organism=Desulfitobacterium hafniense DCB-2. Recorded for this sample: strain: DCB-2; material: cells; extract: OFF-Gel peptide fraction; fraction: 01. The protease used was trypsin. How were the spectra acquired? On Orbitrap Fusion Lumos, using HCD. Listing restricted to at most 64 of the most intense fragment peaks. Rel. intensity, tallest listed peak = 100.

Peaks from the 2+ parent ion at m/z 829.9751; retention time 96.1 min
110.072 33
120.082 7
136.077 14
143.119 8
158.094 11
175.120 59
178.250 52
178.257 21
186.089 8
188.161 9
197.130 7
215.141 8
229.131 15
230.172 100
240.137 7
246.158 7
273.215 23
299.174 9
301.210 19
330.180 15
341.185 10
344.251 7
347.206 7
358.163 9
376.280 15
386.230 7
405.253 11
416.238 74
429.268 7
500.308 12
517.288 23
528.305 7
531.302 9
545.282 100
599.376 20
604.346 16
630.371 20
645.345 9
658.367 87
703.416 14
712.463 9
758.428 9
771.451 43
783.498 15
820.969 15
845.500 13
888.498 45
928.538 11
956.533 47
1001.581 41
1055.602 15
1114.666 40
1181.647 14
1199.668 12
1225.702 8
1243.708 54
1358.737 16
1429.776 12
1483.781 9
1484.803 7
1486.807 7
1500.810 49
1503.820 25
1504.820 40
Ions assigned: y1 = 175.120; y2 = 246.158; y3 = 347.206; y6 = 604.346; y7 = 703.416; y9 = 888.498; y10 = 1001.581; y11 = 1114.666; y12 = 1243.708; y13 = 1358.737; b1 = 301.210; b2 = 416.238; b3 = 545.282; b4 = 658.367; b5 = 771.451; b7 = 956.533; b8 = 1055.602; y1-17 = 158.094; y2-17 = 229.131; y3-17 = 330.180; y12-18 = 1225.702; b10-18 = 1181.647; a1 = 273.215; a3 = 517.288; a4 = 630.371; a7 = 928.538; prec-18^2 = 820.969; int(GQ) = 186.089; int(LT-18) = 197.130; int(LT) = 215.141; int(IGQ) = 299.174; int(DEI) = 358.163; whole tag = 230.172
Proposed peptides:
1. [TMT6plex]-ADEIIGQVGSLTAR, 0.99
Mods: a TMT 6/10/11-plex tag on the N-terminus
Calculated mass: 1657.9202 Da
Share of listed intensity explained: 67%
Cleavages seen: 10 of 13
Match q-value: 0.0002
Protein: Uncharacterized protein (Dhaf_3489, B8FQ46)
Organism: Desulfitobacterium hafniense
Observed mass: 1657.936 Da
Order not shown by the fragments: G6-Q7, G9-L11